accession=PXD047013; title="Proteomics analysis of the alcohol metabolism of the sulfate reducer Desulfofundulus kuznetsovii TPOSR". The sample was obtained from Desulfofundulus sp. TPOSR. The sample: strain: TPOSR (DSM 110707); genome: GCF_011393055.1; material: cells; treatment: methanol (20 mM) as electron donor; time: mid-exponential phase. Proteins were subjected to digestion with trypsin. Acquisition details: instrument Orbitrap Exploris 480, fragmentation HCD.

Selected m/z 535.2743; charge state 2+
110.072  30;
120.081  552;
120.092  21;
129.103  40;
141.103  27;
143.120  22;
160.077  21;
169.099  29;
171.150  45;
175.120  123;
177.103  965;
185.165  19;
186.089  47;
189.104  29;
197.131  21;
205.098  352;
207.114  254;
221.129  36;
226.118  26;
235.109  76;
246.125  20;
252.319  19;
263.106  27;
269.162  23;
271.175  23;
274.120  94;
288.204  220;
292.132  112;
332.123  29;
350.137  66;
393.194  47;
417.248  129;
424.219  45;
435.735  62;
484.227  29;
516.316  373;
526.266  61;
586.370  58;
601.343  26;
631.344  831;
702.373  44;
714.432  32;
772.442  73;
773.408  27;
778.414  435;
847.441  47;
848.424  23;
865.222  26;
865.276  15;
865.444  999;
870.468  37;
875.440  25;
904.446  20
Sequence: GFSFDVEIR [99%]
Modified residues: none; Molecular formula: C49H72N12O15; Calculated mass: 1068.5240 Da; Mass error: +9.4 ppm; Intensity explained: 85%; Cleavages seen: 7 of 8; Protein: NAD(P)-dependent iron-only hydrogenase diaphorase component flavoprotein (SAMN02745219_01251, A0A1M6EML6); Residues the ladder does not order: G1-F2
Identified fragments: 865.444 [y7]; 177.103 [a2]; 631.344 [y5]; 120.081 [immonium F]; 778.414 [y6]; 516.316 [y4]; 205.098 [b2]; 207.114 [int. FS-CO]; 288.204 [y2]; 417.248 [y3]; 175.120 [y1]; 292.132 [b3]; 274.120 [b3-H2O]; 235.109 [int. FS]; 350.137 [int. SFD]; 526.266 [precursor-H2O 2+]; 847.441 [y7-H2O]; 424.219 [y7-H2O 2+]; 332.123 [int. SFD-H2O]; 263.106 [int. FD]; 848.424 [y7-NH3]; 271.175 [y2-NH3]